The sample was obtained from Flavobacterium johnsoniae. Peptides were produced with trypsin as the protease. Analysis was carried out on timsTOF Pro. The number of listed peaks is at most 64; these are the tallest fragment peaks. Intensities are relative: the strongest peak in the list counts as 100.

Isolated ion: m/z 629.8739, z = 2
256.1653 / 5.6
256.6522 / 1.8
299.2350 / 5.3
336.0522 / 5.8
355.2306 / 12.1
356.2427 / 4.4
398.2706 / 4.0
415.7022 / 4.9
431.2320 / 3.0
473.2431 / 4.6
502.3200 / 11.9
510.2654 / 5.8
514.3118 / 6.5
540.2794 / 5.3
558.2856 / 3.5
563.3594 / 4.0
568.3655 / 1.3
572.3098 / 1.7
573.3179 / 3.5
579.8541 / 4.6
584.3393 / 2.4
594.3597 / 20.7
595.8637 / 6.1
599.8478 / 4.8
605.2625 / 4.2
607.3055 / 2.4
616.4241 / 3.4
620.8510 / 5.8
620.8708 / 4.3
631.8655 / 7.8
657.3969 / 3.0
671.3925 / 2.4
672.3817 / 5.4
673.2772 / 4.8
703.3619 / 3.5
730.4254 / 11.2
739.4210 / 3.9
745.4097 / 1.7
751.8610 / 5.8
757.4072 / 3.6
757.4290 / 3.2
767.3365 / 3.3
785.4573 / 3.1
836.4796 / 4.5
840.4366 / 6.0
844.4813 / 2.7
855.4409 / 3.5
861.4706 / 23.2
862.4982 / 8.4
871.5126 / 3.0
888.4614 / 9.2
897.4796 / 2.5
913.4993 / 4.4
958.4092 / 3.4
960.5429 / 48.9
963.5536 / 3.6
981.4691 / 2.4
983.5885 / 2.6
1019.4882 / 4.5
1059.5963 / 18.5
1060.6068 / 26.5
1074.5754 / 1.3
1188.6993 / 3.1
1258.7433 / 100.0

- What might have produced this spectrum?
  AKVVMDLLIEK
Estimated confidence: 99%

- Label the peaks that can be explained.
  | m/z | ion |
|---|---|
| 256.65 | b5-NH3^2+ |
| 398.27 | b4 |
| 431.23 | y7^2+ |
| 473.24 | int. MDLL |
| 502.32 | y4 |
| 594.36 | y10^2+ |
| 620.87 | prec-H2O^2+ |
| 730.43 | y6 |
| 739.42 | b7-H2O |
| 757.43 | b7 |
| 861.47 | y7 |
| 960.54 | y8 |
| 983.59 | b9 |
| 1059.60 | y9 |
| 1258.74 | prec |

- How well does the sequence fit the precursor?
  We calculate m/z 629.8756, so the error is -2.7 ppm.

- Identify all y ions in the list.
  y4, y6, y7, y8, y9 and y10.